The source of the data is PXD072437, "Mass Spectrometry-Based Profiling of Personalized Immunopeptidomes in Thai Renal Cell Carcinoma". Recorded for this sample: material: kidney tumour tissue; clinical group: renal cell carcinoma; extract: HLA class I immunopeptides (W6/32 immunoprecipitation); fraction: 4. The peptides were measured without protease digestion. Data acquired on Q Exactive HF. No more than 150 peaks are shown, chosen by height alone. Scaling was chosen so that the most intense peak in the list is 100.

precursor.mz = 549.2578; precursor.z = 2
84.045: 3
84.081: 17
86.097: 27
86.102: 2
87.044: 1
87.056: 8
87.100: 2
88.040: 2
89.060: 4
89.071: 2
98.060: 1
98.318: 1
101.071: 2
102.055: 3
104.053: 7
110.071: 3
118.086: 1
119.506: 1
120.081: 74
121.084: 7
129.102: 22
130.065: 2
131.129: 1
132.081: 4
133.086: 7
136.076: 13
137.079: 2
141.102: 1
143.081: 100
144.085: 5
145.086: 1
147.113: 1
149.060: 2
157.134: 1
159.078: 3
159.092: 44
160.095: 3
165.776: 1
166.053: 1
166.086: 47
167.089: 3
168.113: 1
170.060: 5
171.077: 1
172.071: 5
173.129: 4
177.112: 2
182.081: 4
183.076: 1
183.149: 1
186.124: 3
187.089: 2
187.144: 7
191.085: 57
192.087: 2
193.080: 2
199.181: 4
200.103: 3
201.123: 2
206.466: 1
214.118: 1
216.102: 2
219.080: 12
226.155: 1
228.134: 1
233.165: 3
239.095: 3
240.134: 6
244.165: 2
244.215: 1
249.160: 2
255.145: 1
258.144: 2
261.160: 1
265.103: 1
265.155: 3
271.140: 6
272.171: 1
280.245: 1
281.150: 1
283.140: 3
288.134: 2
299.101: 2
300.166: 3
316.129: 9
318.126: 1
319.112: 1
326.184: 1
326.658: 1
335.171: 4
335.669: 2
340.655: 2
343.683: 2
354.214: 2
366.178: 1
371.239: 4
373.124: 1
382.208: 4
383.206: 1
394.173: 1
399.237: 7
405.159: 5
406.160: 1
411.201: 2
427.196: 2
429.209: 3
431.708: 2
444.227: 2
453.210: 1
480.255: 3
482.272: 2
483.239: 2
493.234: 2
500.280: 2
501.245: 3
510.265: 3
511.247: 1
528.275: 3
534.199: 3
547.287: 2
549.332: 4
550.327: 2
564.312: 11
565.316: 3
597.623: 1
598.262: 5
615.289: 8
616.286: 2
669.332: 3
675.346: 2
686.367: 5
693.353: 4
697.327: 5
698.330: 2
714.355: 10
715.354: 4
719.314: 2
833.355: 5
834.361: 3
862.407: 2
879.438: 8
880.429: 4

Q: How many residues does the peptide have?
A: Its length is 9 residues.

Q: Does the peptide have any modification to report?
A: The answer is no.

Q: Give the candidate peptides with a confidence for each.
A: SMWEKGNVF
Confidence: firm, 99%

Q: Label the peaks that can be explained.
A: {"166.086": "y1", "265.155": "y2", "564.312": "y5", "693.353": "y6", "879.438": "y7", "219.080": "b2", "405.159": "b3", "534.199": "b4", "719.314": "b6", "833.355": "b7", "547.287": "y5-NH3", "675.346": "y6-H2O", "862.407": "y7-NH3", "431.708": "y7-NH3 2+", "191.085": "a2", "172.071": "internal GN", "186.124": "internal KG", "214.118": "internal NV", "240.134": "internal EK-H2O", "258.144": "internal EK", "271.140": "internal GNV", "288.134": "internal WE-CO", "300.166": "internal KGN", "316.129": "internal WE", "318.126": "internal MW", "399.237": "internal KGNV", "429.209": "internal EKGN", "444.227": "internal WEK", "501.245": "internal WEKG", "84.045": "Imm-E-H2O", "84.081": "Imm-K-NH3", "87.056": "Imm-N", "102.055": "Imm-E", "104.053": "Imm-M", "120.081": "Imm-F", "159.092": "Imm-W", "121.084": "Imm-F M+1", "160.095": "Imm-W M+1", "167.089": "y1 M+1", "192.087": "a2 M+1", "406.160": "b3 M+1", "565.316": "y5 M+1", "834.361": "b7 M+1"}

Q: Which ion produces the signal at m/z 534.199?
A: The ion b4 gives the peak at m/z 534.199; it corresponds to the first 4 residues (SMWE), charge 1+.

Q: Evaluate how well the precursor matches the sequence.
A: m/z (calc) = 549.2579; error = -0.1 ppm.

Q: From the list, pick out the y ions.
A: y1, y2, y5, y6 and y7.